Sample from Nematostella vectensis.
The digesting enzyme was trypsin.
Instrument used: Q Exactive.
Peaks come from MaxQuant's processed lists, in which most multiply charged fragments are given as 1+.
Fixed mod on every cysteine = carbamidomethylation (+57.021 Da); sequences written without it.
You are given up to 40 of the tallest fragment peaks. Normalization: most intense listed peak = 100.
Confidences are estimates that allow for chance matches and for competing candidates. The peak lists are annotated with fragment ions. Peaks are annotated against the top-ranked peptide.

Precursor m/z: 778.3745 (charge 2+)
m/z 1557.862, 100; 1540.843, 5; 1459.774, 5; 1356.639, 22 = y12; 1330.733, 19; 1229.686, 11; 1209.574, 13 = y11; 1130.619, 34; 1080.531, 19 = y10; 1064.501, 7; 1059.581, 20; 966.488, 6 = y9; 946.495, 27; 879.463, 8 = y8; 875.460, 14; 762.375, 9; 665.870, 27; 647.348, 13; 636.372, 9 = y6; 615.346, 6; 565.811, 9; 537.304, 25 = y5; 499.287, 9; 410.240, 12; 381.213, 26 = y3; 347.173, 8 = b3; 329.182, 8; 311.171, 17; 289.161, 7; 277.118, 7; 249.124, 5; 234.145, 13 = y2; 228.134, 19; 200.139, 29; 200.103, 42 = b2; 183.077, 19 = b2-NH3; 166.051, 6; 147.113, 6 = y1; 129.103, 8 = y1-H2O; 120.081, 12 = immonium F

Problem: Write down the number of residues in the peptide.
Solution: 14 residues in total.

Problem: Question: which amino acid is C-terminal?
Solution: It is lysine (K).

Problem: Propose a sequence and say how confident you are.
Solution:
#1 AQFENSNEVGVFSK | confident